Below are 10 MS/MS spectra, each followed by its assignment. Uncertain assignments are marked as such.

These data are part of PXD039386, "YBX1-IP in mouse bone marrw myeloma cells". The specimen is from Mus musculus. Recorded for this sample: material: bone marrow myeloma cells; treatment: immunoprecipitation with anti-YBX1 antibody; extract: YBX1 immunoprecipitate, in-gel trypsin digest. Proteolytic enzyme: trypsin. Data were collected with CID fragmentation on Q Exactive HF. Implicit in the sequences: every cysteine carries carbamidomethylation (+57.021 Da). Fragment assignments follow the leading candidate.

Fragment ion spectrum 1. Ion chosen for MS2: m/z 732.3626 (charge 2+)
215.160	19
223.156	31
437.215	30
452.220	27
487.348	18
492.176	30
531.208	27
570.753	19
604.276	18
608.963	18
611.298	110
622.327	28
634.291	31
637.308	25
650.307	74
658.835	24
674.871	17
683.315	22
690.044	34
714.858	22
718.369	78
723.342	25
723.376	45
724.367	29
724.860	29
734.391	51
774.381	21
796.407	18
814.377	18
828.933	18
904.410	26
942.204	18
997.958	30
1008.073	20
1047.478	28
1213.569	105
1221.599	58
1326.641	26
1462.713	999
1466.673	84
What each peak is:
650.31	y5
1213.57	y10
1326.64	y11
437.22	b4
796.41	b7-H2O
223.16	a2
723.34	prec-H2O 2+
Proposed peptide: HLGEITYPFACR, 90%

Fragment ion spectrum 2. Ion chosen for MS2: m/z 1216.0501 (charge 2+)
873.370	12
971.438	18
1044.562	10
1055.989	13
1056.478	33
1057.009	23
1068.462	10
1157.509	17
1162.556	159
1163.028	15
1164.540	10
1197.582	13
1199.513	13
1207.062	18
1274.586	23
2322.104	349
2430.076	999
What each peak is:
1274.59	y13
873.37	b9
1157.51	b13
1068.46	b12-H2O
1207.06	prec-H2O 2+
Proposed peptide: NTADSPTGEAAAAPGPSSSACLDAGR, 60%

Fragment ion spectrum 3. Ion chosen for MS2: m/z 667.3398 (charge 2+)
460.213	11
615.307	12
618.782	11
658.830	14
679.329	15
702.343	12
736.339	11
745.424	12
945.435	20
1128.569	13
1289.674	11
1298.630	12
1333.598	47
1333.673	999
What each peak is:
745.42	y6
460.21	b4
702.34	b6
945.44	b8
615.31	y5-NH3
1128.57	y9-NH3
658.83	prec-NH3 2+
1333.67	prec
Proposed peptide: STRDEINELTR, 90%

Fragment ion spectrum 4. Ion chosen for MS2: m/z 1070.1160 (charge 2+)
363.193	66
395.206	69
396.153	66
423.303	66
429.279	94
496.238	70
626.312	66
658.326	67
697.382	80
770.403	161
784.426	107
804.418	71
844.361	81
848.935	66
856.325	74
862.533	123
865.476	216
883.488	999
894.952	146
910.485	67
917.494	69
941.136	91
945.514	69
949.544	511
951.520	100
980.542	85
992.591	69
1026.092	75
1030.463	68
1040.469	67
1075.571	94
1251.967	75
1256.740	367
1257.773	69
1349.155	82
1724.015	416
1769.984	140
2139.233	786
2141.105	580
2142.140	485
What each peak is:
949.54	y9
1256.74	y12
1724.02	y17
770.40	b8
883.49	b9
980.54	b10
496.24	b5-NH3
865.48	b9-H2O
Proposed peptide: VTQSPGTVIPPLPPPSSVLPR, 90%

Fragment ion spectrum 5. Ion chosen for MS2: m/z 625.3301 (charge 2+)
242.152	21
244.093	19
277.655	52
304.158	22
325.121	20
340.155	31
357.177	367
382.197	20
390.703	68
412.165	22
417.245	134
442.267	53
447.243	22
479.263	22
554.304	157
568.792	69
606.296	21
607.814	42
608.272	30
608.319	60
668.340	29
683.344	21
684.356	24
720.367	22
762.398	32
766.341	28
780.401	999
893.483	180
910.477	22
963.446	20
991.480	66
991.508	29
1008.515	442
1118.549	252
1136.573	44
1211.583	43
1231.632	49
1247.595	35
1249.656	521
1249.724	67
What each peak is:
304.16	y2
417.25	y3
554.30	y4
683.34	y5
780.40	y6
390.70	y6 2+
893.48	y7
447.24	y7 2+
1008.52	y8
1136.57	y9
568.79	y9 2+
242.15	b2
357.18	b3
762.40	y6-H2O
382.20	y6-NH3 2+
991.48	y8-NH3
1118.55	y9-H2O
340.16	b3-NH3
1249.66	prec
244.09	internal-QD
Proposed peptide: LQDLPEHLER, 99%

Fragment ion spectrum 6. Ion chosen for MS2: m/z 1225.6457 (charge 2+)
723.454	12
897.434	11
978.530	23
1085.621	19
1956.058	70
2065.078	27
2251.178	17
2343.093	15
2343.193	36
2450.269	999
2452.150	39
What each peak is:
723.45	y6
1085.62	y9
2065.08	y18
2251.18	y20
897.43	b9
2450.27	prec
Proposed peptide: AQVSPSPETPEEIPQHPQLLPR, 60%

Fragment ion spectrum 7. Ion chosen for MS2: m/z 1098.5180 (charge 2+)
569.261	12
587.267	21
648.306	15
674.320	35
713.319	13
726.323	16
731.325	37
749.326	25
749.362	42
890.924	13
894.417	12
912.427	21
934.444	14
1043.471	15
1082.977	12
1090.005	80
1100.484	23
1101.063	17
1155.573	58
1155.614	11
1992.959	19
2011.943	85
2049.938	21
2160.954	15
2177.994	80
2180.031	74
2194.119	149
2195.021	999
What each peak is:
648.31	y5
749.36	y6
934.44	y8
749.33	b8
2049.94	b20
587.27	b6-H2O
731.33	b8-H2O
1090.01	prec-NH3 2+
Proposed peptide: DTSLTSGSPTSDLGQTWNNSK, 90%

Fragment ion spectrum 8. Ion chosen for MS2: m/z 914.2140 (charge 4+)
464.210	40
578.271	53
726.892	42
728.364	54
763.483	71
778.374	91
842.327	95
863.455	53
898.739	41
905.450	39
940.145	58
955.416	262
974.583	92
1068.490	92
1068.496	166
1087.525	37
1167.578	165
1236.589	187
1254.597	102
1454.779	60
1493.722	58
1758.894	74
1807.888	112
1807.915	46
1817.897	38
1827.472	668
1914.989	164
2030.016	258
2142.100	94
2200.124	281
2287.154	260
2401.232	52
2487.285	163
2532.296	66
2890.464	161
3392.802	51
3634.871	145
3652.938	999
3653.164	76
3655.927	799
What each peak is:
1758.89	y16
1914.99	y18
2030.02	y19
2200.12	y21
2287.15	y22
2487.29	y24
842.33	b8
955.42	b9
1068.50	b10
1254.60	b12
1236.59	b12-H2O
1493.72	b15-H2O
Proposed peptide: SQHTDDSALLVSLSGLDGVSCVATRPHSSAFTPLK, 90%

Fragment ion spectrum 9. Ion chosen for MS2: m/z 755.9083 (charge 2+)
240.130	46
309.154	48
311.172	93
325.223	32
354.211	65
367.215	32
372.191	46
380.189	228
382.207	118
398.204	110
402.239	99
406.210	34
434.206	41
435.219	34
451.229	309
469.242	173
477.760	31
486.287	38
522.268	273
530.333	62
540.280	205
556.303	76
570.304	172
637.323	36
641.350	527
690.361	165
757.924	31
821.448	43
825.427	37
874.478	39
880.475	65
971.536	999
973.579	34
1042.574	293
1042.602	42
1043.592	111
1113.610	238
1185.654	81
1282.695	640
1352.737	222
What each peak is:
402.24	y4
530.33	y5
690.36	y6
874.48	y8
971.54	y9
1042.57	y10
1113.61	y11
641.35	y13 2+
1352.74	y14
398.20	b5
469.24	b6
540.28	b7
821.45	b10
477.76	y9-NH3 2+
309.15	b4-H2O
380.19	b5-H2O
451.23	b6-H2O
522.27	b7-H2O
311.17	internal-APAA
570.30	internal-PALCK
Proposed peptide: ASAPAAAPALCKPASK, 99%

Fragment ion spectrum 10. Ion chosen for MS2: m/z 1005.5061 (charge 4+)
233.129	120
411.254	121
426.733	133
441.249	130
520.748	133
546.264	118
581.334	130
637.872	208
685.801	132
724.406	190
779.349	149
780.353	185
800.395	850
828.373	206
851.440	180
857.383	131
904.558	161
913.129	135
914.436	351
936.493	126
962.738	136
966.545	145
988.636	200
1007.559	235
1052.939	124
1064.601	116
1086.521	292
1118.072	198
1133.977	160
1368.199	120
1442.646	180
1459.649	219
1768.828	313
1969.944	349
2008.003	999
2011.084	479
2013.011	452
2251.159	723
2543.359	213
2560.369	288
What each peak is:
800.40	y8
914.44	y9
1086.52	y11
2251.16	y22
2560.37	y25
857.38	b9
1459.65	b15
828.37	b17 2+
1768.83	b18
2543.36	y25-NH3
685.80	b14-H2O 2+
Proposed peptide: SHNSLSSGSSLSDEAPVLPNTTPDLLLVTTANPSAPGTDR, 60%